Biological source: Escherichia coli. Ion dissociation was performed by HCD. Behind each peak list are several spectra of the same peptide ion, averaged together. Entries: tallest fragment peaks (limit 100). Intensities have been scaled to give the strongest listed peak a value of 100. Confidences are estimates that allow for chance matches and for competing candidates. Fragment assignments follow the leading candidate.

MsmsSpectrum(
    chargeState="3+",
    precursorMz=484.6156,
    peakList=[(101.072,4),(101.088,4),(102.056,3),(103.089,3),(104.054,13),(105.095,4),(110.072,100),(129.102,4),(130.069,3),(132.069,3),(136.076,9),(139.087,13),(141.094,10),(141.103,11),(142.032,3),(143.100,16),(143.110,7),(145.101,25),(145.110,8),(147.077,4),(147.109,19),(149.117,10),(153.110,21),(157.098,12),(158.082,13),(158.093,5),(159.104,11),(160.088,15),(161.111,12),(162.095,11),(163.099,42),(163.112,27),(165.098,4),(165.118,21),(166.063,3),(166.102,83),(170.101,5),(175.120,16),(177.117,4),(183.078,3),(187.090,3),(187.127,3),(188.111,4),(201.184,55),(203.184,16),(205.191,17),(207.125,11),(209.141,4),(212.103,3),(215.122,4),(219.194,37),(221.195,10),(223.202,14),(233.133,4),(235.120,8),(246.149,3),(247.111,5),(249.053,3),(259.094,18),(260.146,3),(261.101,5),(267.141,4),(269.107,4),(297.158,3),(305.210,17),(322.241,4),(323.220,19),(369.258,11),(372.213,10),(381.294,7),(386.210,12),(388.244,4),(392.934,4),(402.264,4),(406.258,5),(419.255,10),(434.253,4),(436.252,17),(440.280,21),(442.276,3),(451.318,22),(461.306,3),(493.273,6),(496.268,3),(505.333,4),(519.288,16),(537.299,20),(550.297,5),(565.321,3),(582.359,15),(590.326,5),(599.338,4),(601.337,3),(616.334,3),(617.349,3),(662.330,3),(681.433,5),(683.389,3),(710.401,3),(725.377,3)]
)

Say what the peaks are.
* 104.054 = imm(M)
* 110.072 = imm(H)
* 305.210 = tag ion
* 386.210 = b4^2
* 436.252 = b1
* 451.318 = y1
* 519.288 = b2-18
* 537.299 = b2
* 582.359 = y2
* 616.334 = b3-18
* 681.433 = y3

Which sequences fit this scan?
{"[+304.2054]-MTPHVMK[+304.2054]": 0.99}

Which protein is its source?
Anaerobic ribonucleoside-triphosphate reductase (nrdD, P28903), residues 1 to 7.

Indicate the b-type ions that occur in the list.
b1, b2 and b4.